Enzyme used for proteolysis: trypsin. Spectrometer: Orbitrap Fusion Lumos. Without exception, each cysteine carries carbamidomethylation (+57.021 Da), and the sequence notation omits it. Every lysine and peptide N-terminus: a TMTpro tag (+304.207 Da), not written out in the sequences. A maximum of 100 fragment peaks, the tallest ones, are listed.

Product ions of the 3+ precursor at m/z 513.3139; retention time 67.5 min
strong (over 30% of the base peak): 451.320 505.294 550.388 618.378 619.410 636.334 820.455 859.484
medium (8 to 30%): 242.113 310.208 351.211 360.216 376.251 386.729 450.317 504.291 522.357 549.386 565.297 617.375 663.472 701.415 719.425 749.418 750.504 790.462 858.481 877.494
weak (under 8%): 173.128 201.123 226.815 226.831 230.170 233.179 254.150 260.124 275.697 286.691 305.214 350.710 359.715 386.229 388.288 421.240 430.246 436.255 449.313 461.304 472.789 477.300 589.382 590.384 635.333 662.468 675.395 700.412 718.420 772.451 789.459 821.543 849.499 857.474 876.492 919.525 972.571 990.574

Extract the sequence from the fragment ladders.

The precursor m/z of 513.3139 at charge 3+ translates to a neutral mass of 1536.920 Da.

y ladder, starting at 19.018 for water plus a proton, read from the C-terminus:
y1 451.320: +432.302 = K(+304.21)
y2 522.357: +71.037 = A
y3 619.410: +97.053 = P
Intact peptide (MH+) less the final y ion: 918.52 = a gap that this step does not resolve

The b-ion series, read from the N-terminus, with a start of 1.007 (one proton):
b1 436.255: +435.248 = M with the terminal +304.21
b2 565.297: +129.042 = E
b3 636.334: +71.037 = A
b4 749.418: +113.084 = L/I
b5 820.455: +71.037 = A
b6 919.525: +99.070 = V
MH+ less water exceeds the last b ion by 600.39, corresponding to a gap that this step does not resolve

Result: MEALAVPAK, 1536.919 Da (calculated). The steps do not tell L from I, so the letters chosen there are not shown by the ladders.

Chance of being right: 99%
Assigned peaks:
305.21 cleaved tag
310.21 y3^2+
436.26 b1
451.32 y1
522.36 y2
565.30 b2
619.41 y3
636.33 b3
749.42 b4
820.46 b5
919.53 b6
Probable second peptide in the scan: AEITASLVK, 3+, precursor 513.99. Ions: b2 505.29, y2 550.39, b3 618.38, y3 663.47, b4 719.43, y4 750.50, b5 790.46, y5 821.54, b6 877.49, b7 990.57